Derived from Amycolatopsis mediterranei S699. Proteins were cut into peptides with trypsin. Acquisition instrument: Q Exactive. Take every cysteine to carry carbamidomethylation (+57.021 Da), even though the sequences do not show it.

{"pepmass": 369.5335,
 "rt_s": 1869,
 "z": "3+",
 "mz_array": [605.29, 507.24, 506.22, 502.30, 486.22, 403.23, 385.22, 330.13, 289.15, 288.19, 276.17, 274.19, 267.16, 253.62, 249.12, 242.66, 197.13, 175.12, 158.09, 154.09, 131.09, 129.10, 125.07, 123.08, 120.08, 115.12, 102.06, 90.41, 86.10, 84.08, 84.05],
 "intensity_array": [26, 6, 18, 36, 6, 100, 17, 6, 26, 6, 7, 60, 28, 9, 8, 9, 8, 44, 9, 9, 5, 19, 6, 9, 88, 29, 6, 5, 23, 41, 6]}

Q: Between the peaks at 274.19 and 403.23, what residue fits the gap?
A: The difference is 129.04, which corresponds to glutamate (E), residue mass 129.04.

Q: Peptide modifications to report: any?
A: No reportable modification.

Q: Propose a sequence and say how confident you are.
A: FKDDVVEVR, 99%

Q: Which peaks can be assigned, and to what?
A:
| m/z | ion |
|---|---|
| 84.05 | immonium E-18 |
| 84.08 | immonium K-17 |
| 102.06 | immonium E |
| 120.08 | immonium F |
| 158.09 | y1-17 |
| 175.12 | y1 |
| 253.62 | b4^2+ |
| 274.19 | y2 |
| 276.17 | b2 |
| 330.13 | internal-DDV |
| 385.22 | y3-18 |
| 403.23 | y3 |
| 502.30 | y4 |
| 506.22 | b4 |
| 605.29 | b5 |

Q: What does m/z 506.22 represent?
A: The peak at m/z 506.22 is assigned to b4, which represents the first 4 residues (FKDD), charge 1+.

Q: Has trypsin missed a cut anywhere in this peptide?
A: 1 in total, after K2.

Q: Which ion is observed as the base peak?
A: The ion y3 gives the peak at m/z 403.23; it corresponds to the last 3 residues (EVR), charge 1+.

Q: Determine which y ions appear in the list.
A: y1, y2, y3 and y4.